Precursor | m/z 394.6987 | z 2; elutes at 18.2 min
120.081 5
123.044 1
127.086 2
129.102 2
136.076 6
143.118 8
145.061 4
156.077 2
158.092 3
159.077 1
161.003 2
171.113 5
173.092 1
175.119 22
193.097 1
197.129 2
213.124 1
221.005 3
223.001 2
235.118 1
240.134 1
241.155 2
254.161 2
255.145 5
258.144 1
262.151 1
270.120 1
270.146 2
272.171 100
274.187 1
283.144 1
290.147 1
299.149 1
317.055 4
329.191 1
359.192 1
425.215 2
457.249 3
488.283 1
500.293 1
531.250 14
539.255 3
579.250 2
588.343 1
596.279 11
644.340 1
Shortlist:
- SGIGSDPR (probable, 90%)
Chemical formula: C31H53N11O13
Precursor mass error: +0.5 ppm
Share of listed intensity explained: 69%
Bonds covered: 4 of 7
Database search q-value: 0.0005
Taxon: Echinicola pacifica
Order taken from the database: S1-G2, G4-D6
Peak identities: 272.171 (y_2); 175.119 (y_1); 531.250 (y_5); 143.118 (internal GI-CO); 171.113 (internal GI); 255.145 (y_2-NH3); 145.061 (b_2); 158.092 (y_1-NH3); 254.161 (y_2-H2O); 240.134 (b_3-H2O); 258.144 (b_3); 644.340 (y_6)

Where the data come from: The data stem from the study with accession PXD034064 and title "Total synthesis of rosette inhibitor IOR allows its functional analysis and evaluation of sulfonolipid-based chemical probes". The proteins underwent trypsin digestion.